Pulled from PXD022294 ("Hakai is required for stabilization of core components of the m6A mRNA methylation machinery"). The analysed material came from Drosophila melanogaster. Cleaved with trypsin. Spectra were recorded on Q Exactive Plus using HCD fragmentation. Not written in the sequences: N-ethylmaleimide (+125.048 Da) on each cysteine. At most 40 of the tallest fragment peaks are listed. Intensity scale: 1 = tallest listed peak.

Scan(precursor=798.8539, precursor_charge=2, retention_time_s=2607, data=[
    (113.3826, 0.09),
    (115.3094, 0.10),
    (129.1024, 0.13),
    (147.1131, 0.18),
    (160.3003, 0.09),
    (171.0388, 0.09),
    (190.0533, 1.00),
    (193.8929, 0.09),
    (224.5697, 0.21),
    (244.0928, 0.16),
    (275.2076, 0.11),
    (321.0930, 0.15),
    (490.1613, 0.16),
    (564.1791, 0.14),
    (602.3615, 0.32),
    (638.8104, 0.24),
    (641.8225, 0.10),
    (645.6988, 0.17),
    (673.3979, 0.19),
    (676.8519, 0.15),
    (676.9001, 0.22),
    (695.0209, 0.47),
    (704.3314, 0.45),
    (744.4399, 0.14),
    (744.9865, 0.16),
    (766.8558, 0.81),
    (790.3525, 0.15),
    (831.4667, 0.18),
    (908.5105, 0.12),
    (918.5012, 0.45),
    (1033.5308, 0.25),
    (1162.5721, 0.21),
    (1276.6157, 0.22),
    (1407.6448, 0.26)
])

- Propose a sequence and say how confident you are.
  (+42.01)-M(+15.99)MNEDSSAAGGGGVKK
Chance of being right: 98%

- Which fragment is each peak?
  190.05 b1
766.86 precursor-CH4SO 2+
918.50 y11
704.33 y15 2+
602.36 y7
1407.64 y15
1033.53 y12
638.81 y14 2+
1276.62 y14
1162.57 y13
673.40 y8
831.47 y10
147.11 y1
244.09 internal-NE
490.16 internal-MNED
321.09 b2
744.44 y9
564.18 b4
129.10 y1-H2O
275.21 y2

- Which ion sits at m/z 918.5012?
  mz=918.5012; ion=y11; description=the last 11 residues (SSAAGGGGVKK), charge 1+

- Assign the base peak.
  You are looking at b1 at m/z 190.0533, which corresponds to the first residue (M), charge 1+.

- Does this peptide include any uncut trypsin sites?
  1, after K15.

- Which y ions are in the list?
  y1, y2, y7, y8, y9, y10, y11, y12, y13, y14 and y15.